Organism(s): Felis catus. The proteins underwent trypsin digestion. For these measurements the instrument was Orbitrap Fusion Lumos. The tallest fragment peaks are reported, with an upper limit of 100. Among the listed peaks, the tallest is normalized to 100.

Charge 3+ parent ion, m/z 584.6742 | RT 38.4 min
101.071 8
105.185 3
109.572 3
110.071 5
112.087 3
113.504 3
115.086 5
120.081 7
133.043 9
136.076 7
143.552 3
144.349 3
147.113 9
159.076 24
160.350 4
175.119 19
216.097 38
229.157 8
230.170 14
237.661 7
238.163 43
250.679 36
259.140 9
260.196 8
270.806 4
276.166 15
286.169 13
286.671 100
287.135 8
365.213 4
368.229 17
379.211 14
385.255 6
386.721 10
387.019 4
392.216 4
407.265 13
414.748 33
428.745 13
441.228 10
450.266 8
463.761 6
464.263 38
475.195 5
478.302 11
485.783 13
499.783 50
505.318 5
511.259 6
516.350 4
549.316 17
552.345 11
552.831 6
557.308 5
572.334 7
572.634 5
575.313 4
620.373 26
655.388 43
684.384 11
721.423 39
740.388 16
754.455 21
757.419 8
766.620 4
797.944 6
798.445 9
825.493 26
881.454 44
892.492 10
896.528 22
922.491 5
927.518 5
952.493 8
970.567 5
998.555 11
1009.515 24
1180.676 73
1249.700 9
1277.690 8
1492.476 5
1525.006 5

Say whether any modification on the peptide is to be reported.
Reportable modification: yes; a TMT 6/10/11-plex tag on the N-terminus and deamidation on N3.

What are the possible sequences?
[TMT6plex]-ARN[Deamidated]ANVAAVAAQPLR
Confidence in the match: 99%

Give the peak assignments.
* 286.671 = b(3)++
* 1180.676 = y(12)
* 499.783 = b(8)++
* 655.388 = y(6)
* 464.263 = b(7)++
* 825.493 = y(8)
* 896.528 = y(9)
* 754.455 = y(7)
* 175.119 = y(1)
* 368.229 = y(3)-NH3
* 549.316 = b(9)++
* 740.388 = b(5)-NH3
* 230.170 = intact tag
* 379.211 = b(5)++
* 428.745 = b(6)++
* 684.384 = b(12)++
* 998.555 = b(8)
* 229.157 = b(2)++
* 101.071 = immonium Q
* 757.419 = b(5)
* 572.334 = b(3)
* 385.255 = y(3)
* 970.567 = a(8)
* 927.518 = b(7)
* 112.087 = immonium R-NH3

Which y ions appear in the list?
y1, y3, y6, y7, y8, y9 and y12.

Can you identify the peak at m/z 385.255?
m/z: 385.255 | Ion: y(3) | Description: the last 3 residues (PLR), charge 1+